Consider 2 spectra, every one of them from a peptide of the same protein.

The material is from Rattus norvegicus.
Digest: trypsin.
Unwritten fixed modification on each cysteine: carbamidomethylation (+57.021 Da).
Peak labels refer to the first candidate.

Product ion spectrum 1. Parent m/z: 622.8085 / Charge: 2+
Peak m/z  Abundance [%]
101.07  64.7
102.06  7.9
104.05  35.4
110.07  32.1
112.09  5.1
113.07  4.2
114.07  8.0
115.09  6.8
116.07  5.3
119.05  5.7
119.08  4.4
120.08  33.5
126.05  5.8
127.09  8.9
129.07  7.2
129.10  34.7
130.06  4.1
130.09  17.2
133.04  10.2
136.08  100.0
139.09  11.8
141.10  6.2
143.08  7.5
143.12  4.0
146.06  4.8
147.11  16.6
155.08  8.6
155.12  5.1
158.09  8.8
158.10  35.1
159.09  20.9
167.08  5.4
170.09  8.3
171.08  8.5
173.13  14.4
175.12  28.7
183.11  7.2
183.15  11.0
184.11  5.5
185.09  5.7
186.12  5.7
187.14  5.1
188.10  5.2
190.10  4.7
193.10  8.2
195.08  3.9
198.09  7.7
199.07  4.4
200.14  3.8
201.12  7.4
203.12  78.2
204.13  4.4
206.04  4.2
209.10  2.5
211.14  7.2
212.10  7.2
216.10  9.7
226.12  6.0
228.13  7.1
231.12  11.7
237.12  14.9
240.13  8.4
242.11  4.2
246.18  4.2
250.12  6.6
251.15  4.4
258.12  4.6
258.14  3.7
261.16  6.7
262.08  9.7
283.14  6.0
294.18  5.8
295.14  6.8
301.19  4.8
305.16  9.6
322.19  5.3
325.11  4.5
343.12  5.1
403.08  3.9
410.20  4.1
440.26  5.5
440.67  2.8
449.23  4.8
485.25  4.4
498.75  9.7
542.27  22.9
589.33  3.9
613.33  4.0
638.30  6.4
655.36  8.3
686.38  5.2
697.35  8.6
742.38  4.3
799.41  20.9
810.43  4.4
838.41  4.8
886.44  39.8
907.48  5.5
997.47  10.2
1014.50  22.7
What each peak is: 101.07 (Imm-Q); 104.05 (Imm-M); 112.09 (Imm-R-NH3); 120.08 (Imm-F); 136.08 (Imm-Y); 158.09 (y1-NH3); 175.12 (y1); 203.12 (a2); 231.12 (b2); 240.13 (GSI-H2O internal); 258.14 (GSI internal); 305.16 (y2-NH3); 322.19 (y2); 485.25 (y3); 498.75 (y9-H2O^2); 542.27 (y4); 655.36 (y5); 742.38 (y6); 799.41 (y7); 886.44 (y8); 997.47 (y9-NH3); 1014.50 (y9)
Best hit: MVQSGSIGYFR
Conf.: high

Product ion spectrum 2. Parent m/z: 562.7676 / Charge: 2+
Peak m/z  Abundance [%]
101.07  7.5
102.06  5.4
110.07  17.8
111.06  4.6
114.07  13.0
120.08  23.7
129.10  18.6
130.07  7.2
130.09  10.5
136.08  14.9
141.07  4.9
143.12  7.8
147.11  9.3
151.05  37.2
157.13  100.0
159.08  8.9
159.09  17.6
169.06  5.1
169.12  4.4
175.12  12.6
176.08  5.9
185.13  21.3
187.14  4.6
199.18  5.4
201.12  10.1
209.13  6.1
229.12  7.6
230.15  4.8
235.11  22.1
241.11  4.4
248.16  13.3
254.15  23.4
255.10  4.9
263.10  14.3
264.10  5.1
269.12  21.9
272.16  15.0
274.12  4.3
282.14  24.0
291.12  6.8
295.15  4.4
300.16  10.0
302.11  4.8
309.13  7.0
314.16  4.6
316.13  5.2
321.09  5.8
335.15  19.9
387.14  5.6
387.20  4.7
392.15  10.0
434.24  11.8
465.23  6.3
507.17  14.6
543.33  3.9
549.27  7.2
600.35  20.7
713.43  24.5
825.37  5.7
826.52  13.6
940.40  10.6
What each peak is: 102.06 (Imm-E); 120.08 (Imm-F); 129.10 (y1-H2O); 130.09 (y1-NH3); 147.11 (y1); 157.13 (a2); 159.09 (Imm-W); 185.13 (b2); 230.15 (y2-H2O); 248.16 (y2); 272.16 (a3); 282.14 (b3-H2O); 300.16 (b3); 392.15 (DFE internal); 434.24 (y3); 507.17 (DFED internal); 549.27 (y4); 825.37 (y6); 940.40 (y7)
Best hit: AIDFEDWTK
Conf.: high

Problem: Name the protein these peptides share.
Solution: Corticosteroid-binding globulin (Serpina6, P31211).

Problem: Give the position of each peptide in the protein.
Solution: AIDFEDWTK (149-157), MVQSGSIGYFR (226-236).

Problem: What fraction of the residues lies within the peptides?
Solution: 20 of 396 residues; coverage 5%.